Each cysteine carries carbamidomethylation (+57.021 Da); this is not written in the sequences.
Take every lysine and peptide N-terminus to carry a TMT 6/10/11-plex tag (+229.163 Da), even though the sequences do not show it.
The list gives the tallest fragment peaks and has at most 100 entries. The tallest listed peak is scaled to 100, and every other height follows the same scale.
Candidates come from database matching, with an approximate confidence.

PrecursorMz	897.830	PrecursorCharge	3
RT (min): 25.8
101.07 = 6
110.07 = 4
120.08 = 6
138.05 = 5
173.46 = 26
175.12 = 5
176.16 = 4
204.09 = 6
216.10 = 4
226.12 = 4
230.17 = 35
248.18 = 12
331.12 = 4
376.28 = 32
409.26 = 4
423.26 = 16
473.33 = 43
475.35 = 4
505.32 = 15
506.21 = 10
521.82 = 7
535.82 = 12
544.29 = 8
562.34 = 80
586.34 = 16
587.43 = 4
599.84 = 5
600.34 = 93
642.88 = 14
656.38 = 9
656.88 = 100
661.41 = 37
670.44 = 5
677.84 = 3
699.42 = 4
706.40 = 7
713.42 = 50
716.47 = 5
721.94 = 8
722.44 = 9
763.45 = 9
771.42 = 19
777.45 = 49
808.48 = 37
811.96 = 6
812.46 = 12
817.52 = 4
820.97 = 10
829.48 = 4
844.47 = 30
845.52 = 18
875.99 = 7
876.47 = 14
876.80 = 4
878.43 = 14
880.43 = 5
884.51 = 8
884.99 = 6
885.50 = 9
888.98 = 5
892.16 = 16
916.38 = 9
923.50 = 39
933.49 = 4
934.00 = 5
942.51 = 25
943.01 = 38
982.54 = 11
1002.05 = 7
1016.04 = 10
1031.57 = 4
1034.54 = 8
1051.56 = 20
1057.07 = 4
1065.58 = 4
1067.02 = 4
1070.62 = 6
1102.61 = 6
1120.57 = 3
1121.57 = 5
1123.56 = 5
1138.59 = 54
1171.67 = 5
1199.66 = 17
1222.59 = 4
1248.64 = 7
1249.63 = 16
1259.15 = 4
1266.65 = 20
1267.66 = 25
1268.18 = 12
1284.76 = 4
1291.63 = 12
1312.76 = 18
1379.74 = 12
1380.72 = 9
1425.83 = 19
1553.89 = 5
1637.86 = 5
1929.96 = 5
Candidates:
1) KEEPQELLQSQDFVGEK	99%
Modified residues: only the fixed ones; Calculated monoisotopic mass: 2690.4735 Da; Intensity explained: 71%; Bond coverage: 15 of 16; Source protein: Arginyl-tRNA--protein transferase 1 (ATE1, O95260); Protein positions: 160-176; Taxon: Homo sapiens; Observed mass: 2690.468 Da
Ions assigned:
376.28 y(1) +K
505.32 y(2) +E
562.34 y(3) +G
661.41 y(4) +V
808.48 y(5) +F
923.50 y(6) +D
1051.56 y(7) +Q
1138.59 y(8) +S
1266.65 y(9) +Q
1379.74 y(10) +L
587.43 b(1) +K
716.47 b(2) +E
845.52 b(3) +E
423.26 b(3) 2+
1070.62 b(5) +PQ
535.82 b(5) 2+
1199.66 b(6) +E
600.34 b(6) 2+
1312.76 b(7) +L
656.88 b(7) 2+
1425.83 b(8) +L
713.42 b(8) 2+
1553.89 b(9) +Q
777.45 b(9) 2+
820.97 b(10) 2+ +S
884.99 b(11) 2+ +Q
942.51 b(12) 2+ +D
1016.04 b(13) 2+ +F
1065.58 b(14) 2+ +V
1034.54 y(7)-NH3
1120.57 y(8)-H2O
1121.57 y(8)-NH3
1248.64 y(9)-H2O
1249.63 y(9)-NH3
811.96 b(10)-H2O 2+
812.46 b(10)-NH3 2+
875.99 b(11)-H2O 2+
934.00 b(12)-NH3 2+
1057.07 b(14)-NH3 2+
817.52 a(3)
1171.67 a(6)
1284.76 a(7)
892.16 precursor-NH3 3+
216.10 int(QS)
226.12 int(PQ)
331.12 int(SQD)
101.07 imm Q
120.08 imm F
230.17 tag ion
885.50 b(11) 2+ isotope
943.01 b(12) 2+ isotope
1267.66 y(9) isotope

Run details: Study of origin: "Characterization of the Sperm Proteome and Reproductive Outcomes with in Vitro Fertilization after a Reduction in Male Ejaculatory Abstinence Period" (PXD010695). Species: Homo sapiens. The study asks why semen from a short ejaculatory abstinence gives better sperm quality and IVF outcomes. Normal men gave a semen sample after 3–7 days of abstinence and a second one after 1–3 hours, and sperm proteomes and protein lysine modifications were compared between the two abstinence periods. The digest was prepared with trypsin. Run on Orbitrap Fusion, fragmented with HCD.